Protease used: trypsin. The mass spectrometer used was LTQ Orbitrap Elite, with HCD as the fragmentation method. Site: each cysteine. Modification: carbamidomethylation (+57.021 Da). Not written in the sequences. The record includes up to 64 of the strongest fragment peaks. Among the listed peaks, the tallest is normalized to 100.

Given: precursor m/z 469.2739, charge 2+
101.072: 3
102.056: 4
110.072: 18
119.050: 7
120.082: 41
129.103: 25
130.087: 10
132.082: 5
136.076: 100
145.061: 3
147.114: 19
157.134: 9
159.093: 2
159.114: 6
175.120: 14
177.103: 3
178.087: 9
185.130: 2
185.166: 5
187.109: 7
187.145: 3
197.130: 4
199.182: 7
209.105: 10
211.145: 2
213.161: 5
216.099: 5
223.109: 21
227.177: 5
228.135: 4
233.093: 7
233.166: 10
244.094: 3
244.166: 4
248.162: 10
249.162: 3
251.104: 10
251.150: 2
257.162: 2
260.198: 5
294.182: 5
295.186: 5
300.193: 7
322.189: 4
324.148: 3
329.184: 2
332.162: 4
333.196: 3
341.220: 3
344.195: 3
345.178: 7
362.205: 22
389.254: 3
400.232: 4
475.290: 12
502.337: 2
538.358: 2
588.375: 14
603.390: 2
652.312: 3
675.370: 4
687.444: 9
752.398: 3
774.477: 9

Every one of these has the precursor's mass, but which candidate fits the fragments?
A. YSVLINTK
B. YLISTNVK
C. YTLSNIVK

It's A: YSVLINTK.

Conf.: confident
Ion assignments:
129.103  y1-18
130.087  y1-17
136.076  Y immonium
147.114  y1
159.114  int(SV-28)
185.166  int(VL-28)
187.109  int(SV)
199.182  int(LI-28)
213.161  int(VL)
216.099  int(NT)
223.109  a2
227.177  int(LI)
228.135  int(IN)
233.093  b2-18
248.162  y2
251.104  b2
300.193  int(SVL)
329.184  int(INT)
332.162  b3-18
341.220  int(LIN)
344.195  y3-18
345.178  y3-17
362.205  y3
475.290  y4
588.375  y5
687.444  y6
774.477  y7